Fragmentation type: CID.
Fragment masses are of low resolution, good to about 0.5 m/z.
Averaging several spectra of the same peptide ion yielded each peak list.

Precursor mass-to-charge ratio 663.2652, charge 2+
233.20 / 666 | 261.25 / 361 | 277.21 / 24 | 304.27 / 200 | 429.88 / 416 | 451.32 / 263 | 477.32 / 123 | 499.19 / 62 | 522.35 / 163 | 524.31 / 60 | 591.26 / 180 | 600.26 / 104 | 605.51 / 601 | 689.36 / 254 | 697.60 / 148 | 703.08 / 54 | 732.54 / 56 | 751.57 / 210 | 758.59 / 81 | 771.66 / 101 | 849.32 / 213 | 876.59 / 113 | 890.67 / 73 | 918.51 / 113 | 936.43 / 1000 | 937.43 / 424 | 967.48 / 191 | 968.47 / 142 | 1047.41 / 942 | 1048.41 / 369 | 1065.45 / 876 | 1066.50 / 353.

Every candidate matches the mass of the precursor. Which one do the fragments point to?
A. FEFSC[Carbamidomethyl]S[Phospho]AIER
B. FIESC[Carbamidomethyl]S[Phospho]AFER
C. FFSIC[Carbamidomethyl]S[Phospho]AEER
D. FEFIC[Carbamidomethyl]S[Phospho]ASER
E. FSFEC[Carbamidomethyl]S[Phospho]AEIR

Candidate B. The counts of b and y ions that match are 3 for A, 9 for B, 1 for C, 4 for D and 0 for E.

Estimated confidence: 99%
Fragment matches: a2 at 233.20, b2 at 261.25, y2 at 304.27, y3 at 451.32, b4 at 477.32, y4 at 522.35, y8-H2O++ at 524.31, y5-H3PO4 at 591.26, y5 at 689.36, y6 at 849.32, y7 at 936.43, y7 13C at 937.43, y8-H3PO4 at 967.48, y8-H3PO4 13C at 968.47, y8 at 1065.45, y8 13C at 1066.50